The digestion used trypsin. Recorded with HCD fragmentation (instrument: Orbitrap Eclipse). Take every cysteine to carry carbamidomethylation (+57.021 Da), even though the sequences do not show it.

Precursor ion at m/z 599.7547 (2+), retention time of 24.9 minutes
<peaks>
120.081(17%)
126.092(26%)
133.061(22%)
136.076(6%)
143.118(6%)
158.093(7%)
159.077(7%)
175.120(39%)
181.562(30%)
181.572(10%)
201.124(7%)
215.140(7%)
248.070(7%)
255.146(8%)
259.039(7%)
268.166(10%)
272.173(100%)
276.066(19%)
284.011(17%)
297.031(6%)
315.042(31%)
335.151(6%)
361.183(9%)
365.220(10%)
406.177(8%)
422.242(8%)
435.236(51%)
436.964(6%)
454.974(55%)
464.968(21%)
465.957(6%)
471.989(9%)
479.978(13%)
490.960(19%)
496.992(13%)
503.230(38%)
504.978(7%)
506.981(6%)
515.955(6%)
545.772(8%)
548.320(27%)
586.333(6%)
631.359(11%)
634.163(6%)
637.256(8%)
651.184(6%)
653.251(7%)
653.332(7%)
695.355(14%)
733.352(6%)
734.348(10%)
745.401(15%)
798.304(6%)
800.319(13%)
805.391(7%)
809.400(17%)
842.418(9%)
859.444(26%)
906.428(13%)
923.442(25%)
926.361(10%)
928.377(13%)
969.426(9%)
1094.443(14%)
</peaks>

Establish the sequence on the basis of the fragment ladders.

The precursor's neutral mass is 1197.495 Da, given m/z 599.7547 and charge 2+.

y ladder (C-terminus first), start = water + proton (19.018):
y1 175.120: +156.102 = R
y2 272.173: +97.053 = P
y3 435.236: +163.063 = Y
y4 548.320: +113.084 = L/I
y5 695.355: +147.035 = M(+15.99)
y6 809.400: +114.045 = N
y7 923.442: +114.042 = N
Remainder from the last y ion to MH+: 275.06 = a gap, perhaps C(+57.02) + D

The b ladder begins at 1.007 (a proton) and is read from the N-terminus:
b2 276.066: +275.059 = a gap, perhaps C(+57.02) + D
b? 651.184: +375.118 = a gap, left open

Sequence with mass gaps: [275.059]NNM[Oxidation]LYPR. I and L are not distinguished.

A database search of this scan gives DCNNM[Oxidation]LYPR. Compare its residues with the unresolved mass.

DC[Carbamidomethyl] weighs 275.058, for the gap of 275.059.
Calculated mass 1197.491 Da; observed 1197.495 Da.

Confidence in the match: very high, 99%
Annotated peaks: Imm-Y 136.08, y(1)-NH3 158.09, y(1) 175.12, a(2) 248.07, y(2)-NH3 255.15, y(2) 272.17, b(2) 276.07, y(3) 435.24, y(4) 548.32, y(5)-CH4SO 631.36, b(5)-NH3 634.16, b(5) 651.18, y(5) 695.36, y(6)-CH4SO 745.40, y(6) 809.40, y(7)-CH4SO 859.44, y(7) 923.44